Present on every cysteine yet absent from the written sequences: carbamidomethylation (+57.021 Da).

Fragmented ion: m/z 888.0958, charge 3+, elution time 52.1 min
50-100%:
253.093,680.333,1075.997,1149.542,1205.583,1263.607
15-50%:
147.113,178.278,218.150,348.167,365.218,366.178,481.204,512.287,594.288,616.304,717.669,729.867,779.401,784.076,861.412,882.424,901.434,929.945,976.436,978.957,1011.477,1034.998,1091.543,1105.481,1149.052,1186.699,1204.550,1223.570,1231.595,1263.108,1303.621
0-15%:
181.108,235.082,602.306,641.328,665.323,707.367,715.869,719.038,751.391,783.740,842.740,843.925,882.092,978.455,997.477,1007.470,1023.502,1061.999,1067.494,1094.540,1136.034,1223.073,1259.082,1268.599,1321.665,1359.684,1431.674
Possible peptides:
* HDLDLICRAHQVVEDGYEFFAK (99%)
Precursor error: +0.4 ppm
Matched intensity: 78%
Bonds covered: 20 of 21
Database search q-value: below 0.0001
Neutral mass: 2661.266 Da
Interpreted peaks:
147.113	y1
218.150	y2
365.218	y3
512.287	y4
641.328	y5
861.412	y7
976.436	y8
1105.481	y9
1204.550	y10
1303.621	y11
1431.674	y12
978.455	y16^2
1034.998	y17^2
1091.543	y18^2
1149.052	y19^2
1263.108	y21^2
253.093	b2
366.178	b3
481.204	b4
594.288	b5
707.367	b6
1023.502	b8
1094.540	b9
1231.595	b10
616.304	b10^2
680.333	b11^2
729.867	b12^2
779.401	b13^2
843.925	b14^2
901.434	b15^2
929.945	b16^2
1011.477	b17^2
1075.997	b18^2
1149.542	b19^2
1223.073	b20^2
235.082	b2-H2O
348.167	b3-H2O
1067.494	b18-NH3^2
882.092	parent-H2O^3
882.424	parent-NH3^3
978.957	y16^2 M+1
1223.570	b20^2 M+1
1263.607	y21^2 M+1

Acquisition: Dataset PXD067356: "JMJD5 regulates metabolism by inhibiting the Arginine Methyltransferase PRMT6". The study covers Homo sapiens and Mus musculus. Proteolytic enzyme: trypsin. Acquisition details: instrument Orbitrap Fusion Lumos, fragmentation HCD.